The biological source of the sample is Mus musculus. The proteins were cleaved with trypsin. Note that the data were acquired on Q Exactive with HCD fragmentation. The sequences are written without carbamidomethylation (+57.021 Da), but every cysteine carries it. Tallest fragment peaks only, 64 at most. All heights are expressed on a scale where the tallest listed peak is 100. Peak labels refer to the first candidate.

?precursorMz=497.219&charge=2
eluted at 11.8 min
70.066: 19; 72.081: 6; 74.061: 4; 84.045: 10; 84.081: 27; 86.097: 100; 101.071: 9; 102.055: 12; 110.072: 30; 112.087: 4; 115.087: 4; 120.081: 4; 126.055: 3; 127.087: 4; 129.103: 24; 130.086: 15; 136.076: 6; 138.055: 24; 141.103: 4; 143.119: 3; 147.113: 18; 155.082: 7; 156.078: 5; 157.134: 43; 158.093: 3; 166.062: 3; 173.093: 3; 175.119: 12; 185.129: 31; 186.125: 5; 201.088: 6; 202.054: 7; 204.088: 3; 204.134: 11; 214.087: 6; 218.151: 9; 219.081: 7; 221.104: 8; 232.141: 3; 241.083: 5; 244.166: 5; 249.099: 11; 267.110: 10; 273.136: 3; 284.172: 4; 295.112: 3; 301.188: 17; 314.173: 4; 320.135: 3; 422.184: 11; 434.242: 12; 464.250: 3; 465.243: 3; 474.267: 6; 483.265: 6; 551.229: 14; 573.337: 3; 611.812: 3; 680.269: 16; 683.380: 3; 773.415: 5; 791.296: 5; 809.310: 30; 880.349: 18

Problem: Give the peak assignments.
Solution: 175.12: y1 +R; 422.18: y3 +SC; 551.23: y4 +E; 680.27: y5 +E; 809.31: y6 +E; 880.35: y7 +A; 185.13: b2 +LA; 314.17: b3 +E; 158.09: y1-NH3; 267.11: y4-H2O++; 791.30: y6-H2O; 157.13: a2; 173.09: internal-AE-CO; 201.09: internal-AE; 84.05: imm. E-H2O; 86.10: imm. L/I; 102.06: imm. E; 112.09: imm. R-NH3

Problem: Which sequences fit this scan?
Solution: LAEEESCR
Reliability: 99%